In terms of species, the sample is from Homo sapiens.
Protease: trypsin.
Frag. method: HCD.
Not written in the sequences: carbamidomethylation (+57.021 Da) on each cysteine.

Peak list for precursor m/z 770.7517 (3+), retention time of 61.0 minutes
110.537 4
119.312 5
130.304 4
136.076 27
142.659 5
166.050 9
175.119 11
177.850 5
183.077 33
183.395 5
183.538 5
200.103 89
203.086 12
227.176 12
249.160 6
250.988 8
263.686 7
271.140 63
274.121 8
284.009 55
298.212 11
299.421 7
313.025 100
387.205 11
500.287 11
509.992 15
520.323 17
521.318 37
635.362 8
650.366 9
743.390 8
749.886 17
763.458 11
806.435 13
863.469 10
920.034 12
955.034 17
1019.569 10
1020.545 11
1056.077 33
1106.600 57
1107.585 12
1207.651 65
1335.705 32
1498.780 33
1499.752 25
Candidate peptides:
1. AQAMALLLYQTSANALAEFKR (prob. 98%)
Mods: none; Calculated mass: 2309.2202 Da; Intensity explained: 61%; Bonds covered: 12 of 20; Protein: Protein FAM43A (FAM43A, Q8N2R8); Taxon: Homo sapiens; Observed mass: 2309.233 Da; Residues the ladder does not order: A1-Q2, A5-L7, A13-A15, A17-K20
Ions assigned: 136.076 (immonium Y) | 175.119 (y_1) | 183.077 (b_2-NH3) | 200.103 (b_2) | 203.086 (int. AM) | 227.176 (int. LL) | 271.140 (b_3) | 274.121 (int. AMA) | 298.212 (int. ALL) | 387.205 (int. AMAL) | 650.366 (y_5) | 749.886 (y_13++) | 763.458 (y_6) | 806.435 (y_14++) | 955.034 (y_17++) | 1019.569 (y_9) | 1020.545 (y_18++) | 1056.077 (y_19++) | 1106.600 (y_10) | 1207.651 (y_11) | 1335.705 (y_12) | 1498.780 (y_13)